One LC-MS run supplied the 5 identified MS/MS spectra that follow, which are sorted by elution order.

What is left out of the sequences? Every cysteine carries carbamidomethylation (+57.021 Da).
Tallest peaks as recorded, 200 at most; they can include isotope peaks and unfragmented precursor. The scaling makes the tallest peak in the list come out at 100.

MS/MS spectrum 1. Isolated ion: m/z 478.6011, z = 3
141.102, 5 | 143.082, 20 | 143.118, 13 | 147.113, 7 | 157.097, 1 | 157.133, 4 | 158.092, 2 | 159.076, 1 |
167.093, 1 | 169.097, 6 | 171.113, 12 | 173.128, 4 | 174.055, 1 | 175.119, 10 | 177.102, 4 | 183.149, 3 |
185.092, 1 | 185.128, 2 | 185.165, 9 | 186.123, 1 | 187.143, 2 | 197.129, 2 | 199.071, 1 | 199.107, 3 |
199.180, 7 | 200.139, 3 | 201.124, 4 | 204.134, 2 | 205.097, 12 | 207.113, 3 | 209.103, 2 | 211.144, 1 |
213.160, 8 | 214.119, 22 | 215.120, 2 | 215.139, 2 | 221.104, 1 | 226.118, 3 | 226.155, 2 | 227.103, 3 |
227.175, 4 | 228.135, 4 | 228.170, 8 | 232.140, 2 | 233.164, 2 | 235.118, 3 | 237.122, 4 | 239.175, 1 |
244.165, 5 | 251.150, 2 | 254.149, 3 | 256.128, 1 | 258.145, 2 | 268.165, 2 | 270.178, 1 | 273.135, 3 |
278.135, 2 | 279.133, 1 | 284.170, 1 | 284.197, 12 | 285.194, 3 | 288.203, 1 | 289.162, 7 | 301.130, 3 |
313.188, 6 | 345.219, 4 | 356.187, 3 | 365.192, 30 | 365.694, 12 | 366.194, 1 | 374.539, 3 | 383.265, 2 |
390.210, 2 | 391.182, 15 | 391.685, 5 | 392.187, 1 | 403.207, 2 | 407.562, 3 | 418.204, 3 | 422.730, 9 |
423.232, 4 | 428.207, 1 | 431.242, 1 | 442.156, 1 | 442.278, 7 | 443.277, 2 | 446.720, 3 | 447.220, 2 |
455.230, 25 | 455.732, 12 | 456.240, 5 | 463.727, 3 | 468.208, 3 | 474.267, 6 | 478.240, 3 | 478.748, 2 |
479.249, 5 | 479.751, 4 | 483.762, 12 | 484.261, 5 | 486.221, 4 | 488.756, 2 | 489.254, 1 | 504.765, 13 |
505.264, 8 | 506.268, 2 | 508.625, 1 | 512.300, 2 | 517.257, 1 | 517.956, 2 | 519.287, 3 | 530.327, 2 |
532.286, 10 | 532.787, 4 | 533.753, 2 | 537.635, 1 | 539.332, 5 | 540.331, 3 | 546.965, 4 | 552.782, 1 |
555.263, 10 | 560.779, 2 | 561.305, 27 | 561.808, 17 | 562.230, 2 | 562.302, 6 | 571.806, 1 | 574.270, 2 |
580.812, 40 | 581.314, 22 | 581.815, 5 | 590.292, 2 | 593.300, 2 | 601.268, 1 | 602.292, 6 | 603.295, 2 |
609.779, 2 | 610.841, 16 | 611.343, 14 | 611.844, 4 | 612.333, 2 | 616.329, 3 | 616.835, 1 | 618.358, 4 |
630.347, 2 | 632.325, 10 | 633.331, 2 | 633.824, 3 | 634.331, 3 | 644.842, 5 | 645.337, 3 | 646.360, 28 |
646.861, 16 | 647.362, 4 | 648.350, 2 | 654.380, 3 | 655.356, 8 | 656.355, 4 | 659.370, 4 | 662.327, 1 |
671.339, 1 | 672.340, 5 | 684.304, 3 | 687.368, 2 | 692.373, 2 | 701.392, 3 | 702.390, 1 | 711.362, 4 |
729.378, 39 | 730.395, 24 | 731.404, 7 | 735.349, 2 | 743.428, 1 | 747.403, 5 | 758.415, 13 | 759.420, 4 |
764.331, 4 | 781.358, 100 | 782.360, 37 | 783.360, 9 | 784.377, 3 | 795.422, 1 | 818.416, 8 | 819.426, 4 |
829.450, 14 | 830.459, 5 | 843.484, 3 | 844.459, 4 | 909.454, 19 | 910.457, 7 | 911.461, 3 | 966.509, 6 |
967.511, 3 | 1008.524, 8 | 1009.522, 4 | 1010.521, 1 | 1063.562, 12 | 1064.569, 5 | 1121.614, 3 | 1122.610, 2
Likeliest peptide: [+43.0058]-VAVLVKPEHENR
ID confidence: very high
Calculated monoisotopic mass: 1432.7787 Da | Mass error: +2.0 ppm
Ions assigned:
  781.358 y6
  782.360 y6 isotope
  646.360 y11(2+)
  561.305 y9(2+)
  455.230 y7(2+)
  214.119 b2
  143.082 b1
  909.454 y7
  561.808 y9(2+) isotope
  646.861 y11(2+) isotope
  610.841 y10(2+)
  391.182 y6(2+)
  611.343 y10(2+) isotope
  504.765 y8(2+)
  284.197 int AVL
  455.732 y7(2+) isotope
  175.119 y1
  555.263 y4
  783.360 y6 2nd isotope
  1008.524 y8
  505.264 y8(2+) isotope
  910.457 y7 isotope
  289.162 y2
  313.188 b3
  391.685 y6(2+) isotope
  1009.522 y8 isotope
  611.844 y10(2+) 2nd isotope
  647.362 y11(2+) 2nd isotope
  764.331 y6-NH3
  1121.614 y9
  446.720 y7-NH3(2+)
  285.194 a3
  911.461 y7 2nd isotope
  684.304 y5
  418.204 y3
  374.539 y9(3+)
  407.562 y10(3+)
  1122.610 y9 isotope
  447.220 y7-NH3(2+) isotope
  278.135 y4(2+)
  158.092 y1-NH3
  630.347 b11(2+)
  215.120 b2 isotope
  383.265 int AVLV
  186.123 a2
  1010.521 y8 2nd isotope
  431.242 y11(3+)
  392.187 y6(2+) 2nd isotope

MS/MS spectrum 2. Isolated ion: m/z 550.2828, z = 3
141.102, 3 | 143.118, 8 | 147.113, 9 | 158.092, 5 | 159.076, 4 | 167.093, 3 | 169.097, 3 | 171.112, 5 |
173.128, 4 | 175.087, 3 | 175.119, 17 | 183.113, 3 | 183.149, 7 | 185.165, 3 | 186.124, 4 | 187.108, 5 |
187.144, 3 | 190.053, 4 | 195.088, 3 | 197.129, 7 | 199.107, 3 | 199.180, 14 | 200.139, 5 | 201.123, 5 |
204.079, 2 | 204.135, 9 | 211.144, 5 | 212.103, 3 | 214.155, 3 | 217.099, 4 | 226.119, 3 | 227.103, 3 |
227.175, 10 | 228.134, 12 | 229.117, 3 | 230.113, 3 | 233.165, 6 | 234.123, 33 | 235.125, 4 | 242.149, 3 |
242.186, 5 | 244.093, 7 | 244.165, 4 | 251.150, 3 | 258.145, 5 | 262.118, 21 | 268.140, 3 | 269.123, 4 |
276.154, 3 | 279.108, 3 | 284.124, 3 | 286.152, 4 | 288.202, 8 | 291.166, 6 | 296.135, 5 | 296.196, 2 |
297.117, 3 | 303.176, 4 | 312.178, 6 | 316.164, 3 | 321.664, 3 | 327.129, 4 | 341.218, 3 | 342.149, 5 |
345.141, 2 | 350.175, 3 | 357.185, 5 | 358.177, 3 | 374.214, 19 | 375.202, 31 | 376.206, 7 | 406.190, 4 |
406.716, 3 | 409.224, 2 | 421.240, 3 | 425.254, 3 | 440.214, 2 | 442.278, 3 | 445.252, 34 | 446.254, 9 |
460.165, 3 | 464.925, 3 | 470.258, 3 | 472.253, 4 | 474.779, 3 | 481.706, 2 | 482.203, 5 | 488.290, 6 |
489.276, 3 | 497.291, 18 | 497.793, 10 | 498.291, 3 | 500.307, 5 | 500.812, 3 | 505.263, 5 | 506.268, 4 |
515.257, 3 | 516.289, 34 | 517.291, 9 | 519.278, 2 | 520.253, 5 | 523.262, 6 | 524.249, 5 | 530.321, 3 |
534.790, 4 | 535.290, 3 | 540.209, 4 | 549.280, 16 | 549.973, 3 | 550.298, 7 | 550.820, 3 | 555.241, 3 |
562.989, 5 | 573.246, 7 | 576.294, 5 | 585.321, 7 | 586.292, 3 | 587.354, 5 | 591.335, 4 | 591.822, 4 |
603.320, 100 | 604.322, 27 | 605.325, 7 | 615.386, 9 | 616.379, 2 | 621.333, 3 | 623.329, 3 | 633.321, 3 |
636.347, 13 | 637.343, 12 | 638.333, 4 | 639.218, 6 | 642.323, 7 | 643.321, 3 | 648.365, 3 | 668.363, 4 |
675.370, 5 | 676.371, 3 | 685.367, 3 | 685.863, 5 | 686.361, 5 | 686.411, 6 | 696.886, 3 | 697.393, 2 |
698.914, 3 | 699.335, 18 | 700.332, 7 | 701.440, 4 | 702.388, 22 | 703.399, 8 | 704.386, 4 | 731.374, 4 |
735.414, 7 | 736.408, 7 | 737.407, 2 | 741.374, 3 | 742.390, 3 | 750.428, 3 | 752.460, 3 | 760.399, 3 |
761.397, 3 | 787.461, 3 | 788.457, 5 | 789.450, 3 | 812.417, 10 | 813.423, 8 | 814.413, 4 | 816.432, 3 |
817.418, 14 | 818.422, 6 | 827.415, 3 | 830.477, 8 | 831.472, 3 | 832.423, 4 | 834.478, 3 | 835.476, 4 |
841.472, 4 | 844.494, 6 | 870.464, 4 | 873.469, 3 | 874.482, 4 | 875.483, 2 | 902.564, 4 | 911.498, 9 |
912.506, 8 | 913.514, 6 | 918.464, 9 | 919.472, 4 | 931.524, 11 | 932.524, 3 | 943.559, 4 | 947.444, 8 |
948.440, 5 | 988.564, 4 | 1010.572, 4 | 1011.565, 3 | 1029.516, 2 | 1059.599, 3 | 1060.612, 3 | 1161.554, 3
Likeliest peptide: NFILDQTN[+0.9840]VSAAAQR
ID confidence: very high
Calculated monoisotopic mass: 1647.8216 Da | Mass error: +3.0 ppm
Ions assigned:
  603.320 b5
  445.252 y4
  516.289 y5
  234.123 a2
  375.202 b3
  604.322 b5 isotope
  702.388 y7
  262.118 b2
  374.214 y3
  175.119 y1
  817.418 y8
  199.180 int IL-CO
  227.175 int IL
  918.464 y9
  517.291 y5 isotope
  446.254 y4 isotope
  947.444 b8
  376.206 b3 isotope
  244.093 int DQ
  605.325 b5 2nd isotope
  488.290 b4
  818.422 y8 isotope
  187.108 int VS
  201.123 int LD-CO
  258.145 int VSA
  158.092 y1-NH3
  948.440 b8 isotope
  814.413 b7-H2O
  286.152 y2-NH3
  303.176 y2
  731.374 b6
  919.472 y9 isotope
  832.423 b7
  327.129 int DQT-H2O
  159.076 int SA
  235.125 a2 isotope
  470.258 int ILDQ
  358.177 b3-NH3
  212.103 int QT-H2O
  230.113 int QT
  1161.554 y11
  460.165 int DQTN[+0.9840]
  515.257 y10-NH3(2+)
  169.097 int VS-H2O
  685.367 y7-NH3
  229.117 int LD
  586.292 b5-NH3
  345.141 int DQT

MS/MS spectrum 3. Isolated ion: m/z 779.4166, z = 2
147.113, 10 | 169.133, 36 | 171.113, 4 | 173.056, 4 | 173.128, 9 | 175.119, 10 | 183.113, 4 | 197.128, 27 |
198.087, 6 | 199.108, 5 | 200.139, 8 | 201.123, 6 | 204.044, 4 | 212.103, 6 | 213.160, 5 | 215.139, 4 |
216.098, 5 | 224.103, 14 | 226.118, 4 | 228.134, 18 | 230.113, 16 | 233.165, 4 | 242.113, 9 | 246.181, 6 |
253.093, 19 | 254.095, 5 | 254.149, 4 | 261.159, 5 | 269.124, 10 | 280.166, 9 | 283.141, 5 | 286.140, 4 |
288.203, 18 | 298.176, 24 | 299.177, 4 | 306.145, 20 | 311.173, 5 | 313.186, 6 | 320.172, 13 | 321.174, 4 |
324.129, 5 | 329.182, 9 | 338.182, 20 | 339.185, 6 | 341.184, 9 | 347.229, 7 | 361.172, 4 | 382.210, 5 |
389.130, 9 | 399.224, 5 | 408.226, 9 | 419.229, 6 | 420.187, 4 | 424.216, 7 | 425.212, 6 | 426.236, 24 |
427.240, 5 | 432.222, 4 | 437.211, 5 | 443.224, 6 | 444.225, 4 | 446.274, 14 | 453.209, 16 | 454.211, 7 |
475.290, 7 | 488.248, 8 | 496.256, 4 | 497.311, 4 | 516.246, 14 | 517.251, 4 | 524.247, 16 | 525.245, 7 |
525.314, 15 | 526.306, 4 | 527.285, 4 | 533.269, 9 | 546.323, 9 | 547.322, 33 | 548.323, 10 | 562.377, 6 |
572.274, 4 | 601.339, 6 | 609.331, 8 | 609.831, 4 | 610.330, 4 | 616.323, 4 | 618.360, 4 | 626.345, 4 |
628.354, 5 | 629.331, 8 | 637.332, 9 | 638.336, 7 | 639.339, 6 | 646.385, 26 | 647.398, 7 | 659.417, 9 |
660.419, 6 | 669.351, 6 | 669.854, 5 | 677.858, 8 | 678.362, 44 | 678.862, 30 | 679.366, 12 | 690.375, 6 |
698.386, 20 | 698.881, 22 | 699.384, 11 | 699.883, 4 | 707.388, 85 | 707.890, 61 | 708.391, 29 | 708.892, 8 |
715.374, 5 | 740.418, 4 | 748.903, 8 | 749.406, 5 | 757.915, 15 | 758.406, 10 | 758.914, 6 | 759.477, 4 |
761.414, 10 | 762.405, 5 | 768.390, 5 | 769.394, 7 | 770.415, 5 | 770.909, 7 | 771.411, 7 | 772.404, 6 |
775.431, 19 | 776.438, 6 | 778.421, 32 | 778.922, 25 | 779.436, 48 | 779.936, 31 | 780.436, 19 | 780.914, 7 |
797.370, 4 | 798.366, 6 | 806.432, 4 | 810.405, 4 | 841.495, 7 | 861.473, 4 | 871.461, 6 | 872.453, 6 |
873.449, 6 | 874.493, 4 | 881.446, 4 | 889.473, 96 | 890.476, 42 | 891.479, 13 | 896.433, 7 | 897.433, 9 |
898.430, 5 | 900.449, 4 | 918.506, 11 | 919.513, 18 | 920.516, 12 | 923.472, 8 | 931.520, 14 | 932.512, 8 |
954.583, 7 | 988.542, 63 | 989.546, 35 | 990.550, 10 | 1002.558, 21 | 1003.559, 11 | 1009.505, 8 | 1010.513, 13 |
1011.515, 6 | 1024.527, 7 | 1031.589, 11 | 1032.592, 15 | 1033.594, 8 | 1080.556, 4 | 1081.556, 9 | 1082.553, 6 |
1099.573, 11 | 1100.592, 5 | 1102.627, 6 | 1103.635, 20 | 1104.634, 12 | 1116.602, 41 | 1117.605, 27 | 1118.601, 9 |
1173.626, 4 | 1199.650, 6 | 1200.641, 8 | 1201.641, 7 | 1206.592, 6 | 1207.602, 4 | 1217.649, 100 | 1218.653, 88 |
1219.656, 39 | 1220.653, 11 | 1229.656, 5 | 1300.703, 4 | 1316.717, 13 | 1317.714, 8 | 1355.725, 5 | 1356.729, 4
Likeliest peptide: [+43.0058]-TPVTQVNEVTGTLR
ID confidence: very high
Calculated monoisotopic mass: 1556.8158 Da | Mass error: +1.8 ppm
Ions assigned:
  1217.649 y11
  889.473 y8
  1218.653 y11 isotope
  707.388 y13(2+)
  988.542 y9
  707.890 y13(2+) isotope
  890.476 y8 isotope
  1116.602 y10
  1219.656 y11 2nd isotope
  169.133 int PV-CO
  989.546 y9 isotope
  547.322 y5
  708.391 y13(2+) 2nd isotope
  197.128 int PV
  1117.605 y10 isotope
  646.385 y6
  298.176 int PVT
  426.236 int PVTQ
  698.881 y13-NH3(2+)
  698.386 y13-H2O(2+)
  775.431 y7
  228.134 int QV
  288.203 y2
  230.113 int TQ
  224.103 b2-H2O
  446.274 y4
  891.479 y8 2nd isotope
  1316.717 y12
  1220.653 y11 3rd isotope
  1099.573 y10-NH3
  699.384 y13-NH3(2+) isotope
  758.406 y7-NH3
  175.119 y1
  548.323 y5 isotope
  990.550 y9 2nd isotope
  280.166 int PVT-H2O
  341.184 b3
  329.182 int VTQ
  242.113 b2
  1118.601 y10 2nd isotope
  173.128 int VT-CO
  200.139 int QV-CO
  609.331 y11(2+)
  708.892 y13(2+) 3rd isotope
  1317.714 y12 isotope
  771.411 precursor-NH3(2+) isotope
  770.909 precursor-NH3(2+)
  424.216 b4-H2O
  872.453 y8-NH3
  669.351 b6
  871.461 y8-H2O
  201.123 int VT
  776.438 y7 isotope
  313.186 a3
  212.103 int TQ-H2O
  443.224 int TQVN
  873.449 y8-NH3 isotope
  427.240 int PVTQ isotope
  770.415 precursor-H2O(2+)
  311.173 int VTQ-H2O
  299.177 int PVT isotope
  215.139 int TL
  609.831 y11(2+) isotope
  183.113 int VT-H2O
  610.330 y11(2+) 2nd isotope
  699.883 y13-NH3(2+) 2nd isotope
  444.225 int TQVN isotope

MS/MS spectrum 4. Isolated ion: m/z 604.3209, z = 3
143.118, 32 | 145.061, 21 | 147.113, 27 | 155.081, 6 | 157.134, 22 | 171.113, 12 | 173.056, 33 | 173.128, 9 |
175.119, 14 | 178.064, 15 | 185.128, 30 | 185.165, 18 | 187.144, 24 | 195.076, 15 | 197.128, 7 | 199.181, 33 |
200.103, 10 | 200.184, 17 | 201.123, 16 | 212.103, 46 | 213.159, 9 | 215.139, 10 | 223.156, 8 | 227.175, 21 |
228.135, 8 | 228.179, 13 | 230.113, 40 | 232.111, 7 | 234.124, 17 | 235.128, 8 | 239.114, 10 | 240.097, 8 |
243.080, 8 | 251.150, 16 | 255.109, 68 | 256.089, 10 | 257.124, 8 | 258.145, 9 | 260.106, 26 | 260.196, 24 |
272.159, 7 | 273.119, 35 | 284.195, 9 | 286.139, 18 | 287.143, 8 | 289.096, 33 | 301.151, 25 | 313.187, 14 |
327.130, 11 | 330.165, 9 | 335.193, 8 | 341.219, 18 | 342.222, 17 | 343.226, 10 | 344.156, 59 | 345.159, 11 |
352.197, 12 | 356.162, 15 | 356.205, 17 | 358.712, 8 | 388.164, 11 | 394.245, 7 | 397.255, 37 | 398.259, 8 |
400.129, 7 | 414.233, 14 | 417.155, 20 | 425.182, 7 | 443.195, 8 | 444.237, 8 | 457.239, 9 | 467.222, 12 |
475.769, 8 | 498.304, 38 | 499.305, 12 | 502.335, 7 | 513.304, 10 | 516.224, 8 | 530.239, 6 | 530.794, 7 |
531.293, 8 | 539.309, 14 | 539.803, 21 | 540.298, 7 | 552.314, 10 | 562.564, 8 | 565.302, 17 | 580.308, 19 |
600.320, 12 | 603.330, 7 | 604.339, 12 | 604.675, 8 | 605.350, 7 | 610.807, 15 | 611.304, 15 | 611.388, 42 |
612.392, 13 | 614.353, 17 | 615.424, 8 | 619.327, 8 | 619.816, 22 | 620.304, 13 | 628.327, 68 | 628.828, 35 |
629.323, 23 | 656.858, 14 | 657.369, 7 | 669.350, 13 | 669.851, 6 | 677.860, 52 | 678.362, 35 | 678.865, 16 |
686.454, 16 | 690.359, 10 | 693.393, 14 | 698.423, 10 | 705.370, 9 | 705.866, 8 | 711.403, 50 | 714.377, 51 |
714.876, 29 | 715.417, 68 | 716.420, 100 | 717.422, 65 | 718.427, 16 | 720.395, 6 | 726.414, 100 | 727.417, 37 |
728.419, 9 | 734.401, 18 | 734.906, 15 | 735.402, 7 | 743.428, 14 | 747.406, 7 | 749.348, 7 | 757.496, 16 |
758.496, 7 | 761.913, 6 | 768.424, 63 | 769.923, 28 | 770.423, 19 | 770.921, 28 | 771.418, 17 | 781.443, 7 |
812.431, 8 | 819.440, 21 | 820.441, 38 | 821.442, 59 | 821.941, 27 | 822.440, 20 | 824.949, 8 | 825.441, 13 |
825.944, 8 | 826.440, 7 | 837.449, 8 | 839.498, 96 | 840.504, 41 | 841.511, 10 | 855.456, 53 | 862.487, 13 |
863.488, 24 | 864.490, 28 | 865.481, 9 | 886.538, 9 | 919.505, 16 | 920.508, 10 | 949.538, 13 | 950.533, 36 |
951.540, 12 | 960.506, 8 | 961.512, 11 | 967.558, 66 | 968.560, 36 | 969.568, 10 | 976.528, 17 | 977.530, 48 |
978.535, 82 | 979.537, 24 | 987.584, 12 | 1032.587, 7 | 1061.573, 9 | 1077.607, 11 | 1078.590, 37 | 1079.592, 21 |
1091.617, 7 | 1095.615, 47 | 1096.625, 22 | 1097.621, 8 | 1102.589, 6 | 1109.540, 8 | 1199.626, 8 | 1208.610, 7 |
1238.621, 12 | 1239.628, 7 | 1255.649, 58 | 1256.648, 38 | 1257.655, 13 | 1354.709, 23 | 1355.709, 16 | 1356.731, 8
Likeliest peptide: [+43.0058]-TQAIVCQQLDLTHLK
ID confidence: very high
Calculated monoisotopic mass: 1809.9407 Da | Mass error: +0.1 ppm
Ions assigned:
  726.414 y6
  839.498 y7
  255.109 b2-H2O
  628.327 y10(2+)
  967.558 y8
  344.156 b3
  1255.649 y10
  677.860 y11(2+)
  1095.615 y9
  611.388 y5
  840.504 y7 isotope
  498.304 y4
  1256.648 y10 isotope
  397.255 y3
  727.417 y6 isotope
  1078.590 y9-NH3
  968.560 y8 isotope
  950.533 y8-NH3
  678.362 y11(2+) isotope
  273.119 b2
  628.828 y10(2+) isotope
  289.096 int CQ
  185.128 int AI
  770.921 y13(2+) 2nd isotope
  769.923 y13(2+)
  147.113 y1
  260.106 int VC
  260.196 y2
  187.144 int LT-CO
  1354.709 y11
  1096.625 y9 isotope
  157.134 int AI-CO
  619.816 y10-NH3(2+)
  145.061 b1
  539.803 y9-NH3(2+)
  1079.592 y9-NH3 isotope
  417.155 int CQQ
  770.423 y13(2+) isotope
  185.165 int IV-CO
  734.401 y12(2+)
  771.418 y13(2+) 3rd isotope
  678.865 y11(2+) 2nd isotope
  1355.709 y11 isotope
  251.150 int HL
  734.906 y12(2+) isotope
  539.309 y9-H2O(2+)
  313.187 int QAI
  949.538 y8-H2O
  612.392 y5 isotope
  669.350 y11-NH3(2+)
  825.441 y14-NH3(2+)
  1257.655 y10 2nd isotope
  951.540 y8-NH3 isotope
  352.197 int LTH
  467.222 int DLTH
  499.305 y4 isotope
  1238.621 y10-NH3
  388.164 int VCQ
  1077.607 y9-H2O
  327.130 b3-NH3
  345.159 b3 isotope
  200.103 int QA
  215.139 int LT
  841.511 y7 2nd isotope
  969.568 y8 2nd isotope
  239.114 int TH
  256.089 b2-NH3
  457.239 b4
  284.195 int AIV
  330.165 int DLT
  728.419 y6 2nd isotope
  213.159 int IV
  1097.621 y9 2nd isotope
  257.124 int QQ
  619.327 y10-H2O(2+)
  824.949 y14-H2O(2+)
  475.769 y8-NH3(2+)
  516.224 int VCQQ
  223.156 int HL-CO
  825.944 y14-NH3(2+) isotope
  398.259 y3 isotope
  1239.628 y10-NH3 isotope
  197.128 int LT-H2O
  826.440 y14-NH3(2+) 2nd isotope
  232.111 int VC-CO
  735.402 y12(2+) 2nd isotope
  530.239 int CQQL
  669.851 y11-NH3(2+) isotope

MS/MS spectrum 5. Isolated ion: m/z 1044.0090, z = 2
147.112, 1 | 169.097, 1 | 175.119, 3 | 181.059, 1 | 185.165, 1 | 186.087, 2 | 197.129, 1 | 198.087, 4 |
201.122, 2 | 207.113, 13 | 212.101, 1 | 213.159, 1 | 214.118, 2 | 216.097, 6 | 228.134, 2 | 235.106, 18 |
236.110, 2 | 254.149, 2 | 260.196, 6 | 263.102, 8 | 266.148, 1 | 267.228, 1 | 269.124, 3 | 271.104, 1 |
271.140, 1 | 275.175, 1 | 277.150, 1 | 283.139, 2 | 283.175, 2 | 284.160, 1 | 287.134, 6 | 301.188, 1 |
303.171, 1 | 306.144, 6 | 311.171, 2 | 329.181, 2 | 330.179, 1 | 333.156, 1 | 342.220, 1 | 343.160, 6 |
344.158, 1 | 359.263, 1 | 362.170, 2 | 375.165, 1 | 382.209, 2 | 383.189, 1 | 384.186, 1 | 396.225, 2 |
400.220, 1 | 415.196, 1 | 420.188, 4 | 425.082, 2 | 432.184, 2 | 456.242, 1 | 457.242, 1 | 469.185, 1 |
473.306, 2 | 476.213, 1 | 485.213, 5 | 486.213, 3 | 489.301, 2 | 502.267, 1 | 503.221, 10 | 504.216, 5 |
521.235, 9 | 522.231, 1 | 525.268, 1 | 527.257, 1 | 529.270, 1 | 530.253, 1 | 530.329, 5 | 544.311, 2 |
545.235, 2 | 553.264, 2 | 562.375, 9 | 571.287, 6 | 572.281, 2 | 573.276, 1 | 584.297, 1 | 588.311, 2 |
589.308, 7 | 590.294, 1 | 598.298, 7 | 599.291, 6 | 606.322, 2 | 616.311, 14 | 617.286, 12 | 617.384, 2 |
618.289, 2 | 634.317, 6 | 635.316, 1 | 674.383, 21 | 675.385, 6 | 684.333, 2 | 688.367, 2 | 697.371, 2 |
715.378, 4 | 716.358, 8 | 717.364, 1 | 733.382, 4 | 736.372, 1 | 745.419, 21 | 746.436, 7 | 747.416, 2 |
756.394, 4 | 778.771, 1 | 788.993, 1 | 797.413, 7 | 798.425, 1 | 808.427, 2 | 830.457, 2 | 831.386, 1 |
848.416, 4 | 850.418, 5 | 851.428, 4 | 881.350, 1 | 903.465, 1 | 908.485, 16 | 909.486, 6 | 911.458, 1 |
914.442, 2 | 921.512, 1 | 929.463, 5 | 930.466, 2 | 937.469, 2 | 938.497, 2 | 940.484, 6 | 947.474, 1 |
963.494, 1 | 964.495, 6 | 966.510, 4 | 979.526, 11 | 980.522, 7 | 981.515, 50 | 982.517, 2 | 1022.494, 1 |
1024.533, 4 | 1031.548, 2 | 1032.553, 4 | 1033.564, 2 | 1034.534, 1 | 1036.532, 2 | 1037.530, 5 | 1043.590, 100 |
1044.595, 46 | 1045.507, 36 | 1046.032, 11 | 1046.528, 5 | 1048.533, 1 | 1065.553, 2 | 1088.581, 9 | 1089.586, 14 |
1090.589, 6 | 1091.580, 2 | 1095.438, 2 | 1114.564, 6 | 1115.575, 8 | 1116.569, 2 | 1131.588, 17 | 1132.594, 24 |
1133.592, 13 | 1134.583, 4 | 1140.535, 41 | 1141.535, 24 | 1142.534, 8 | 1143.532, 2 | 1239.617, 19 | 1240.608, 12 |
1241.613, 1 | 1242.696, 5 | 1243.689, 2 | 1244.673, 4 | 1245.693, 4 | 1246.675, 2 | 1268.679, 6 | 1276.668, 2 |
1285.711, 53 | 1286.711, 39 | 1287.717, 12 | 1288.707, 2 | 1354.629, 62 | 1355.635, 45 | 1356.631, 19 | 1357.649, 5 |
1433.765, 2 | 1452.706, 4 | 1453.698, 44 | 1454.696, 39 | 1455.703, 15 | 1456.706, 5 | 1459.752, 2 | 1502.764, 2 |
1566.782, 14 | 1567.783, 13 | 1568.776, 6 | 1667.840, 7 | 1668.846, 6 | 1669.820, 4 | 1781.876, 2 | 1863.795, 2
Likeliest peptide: SFANTLVDVCAYAGSGN[+0.9840]VLK
ID confidence: high
Calculated monoisotopic mass: 2086.0041 Da | Mass error: -0.3 ppm
Ions assigned:
  1354.629 y13
  1355.635 y13 isotope
  1453.698 y14
  1140.535 y11
  1454.696 y14 isotope
  1141.535 y11 isotope
  1356.631 y13 2nd isotope
  1239.617 y12
  235.106 b2
  1455.703 y14 2nd isotope
  1566.782 y15
  616.311 b6-H2O
  207.113 a2
  1567.783 y15 isotope
  617.286 b6-NH3
  503.221 b5-H2O
  521.235 b5
  1142.534 y11 2nd isotope
  716.358 b7-NH3
  1667.840 y16
  1668.846 y16 isotope
  306.144 b3
  287.134 int ANT
  634.317 b6
  1568.776 y15 2nd isotope
  216.097 int AGS
  260.196 y2
  1456.706 y14 3rd isotope
  504.216 b5-NH3
  929.463 b9-H2O
  715.378 b7-H2O
  198.087 int AGS-H2O
  848.416 b8
  733.382 b7
  420.188 b4
  269.124 int ANT-H2O
  930.466 b9-H2O isotope
  311.171 int NTL-H2O
  1781.876 y17
  618.289 b6-NH3 isotope
  606.322 a6
  329.181 int NTL
  1143.532 y11 3rd isotope
  236.110 b2 isotope
  147.112 y1
  947.474 b9
  831.386 b8-NH3
  717.364 b7-NH3 isotope
  359.263 y3
  333.156 int FAN
  400.220 int ANTL
  635.316 b6 isotope

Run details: Sample organism: Homo sapiens. Sample details: strain: NB4; material: cells; medium: RPMI-1640; method: label-free nanoLC-MS/MS, Q Exactive, Top10 HCD. Proteolytic enzyme: trypsin. The spectra were recorded with HCD fragmentation.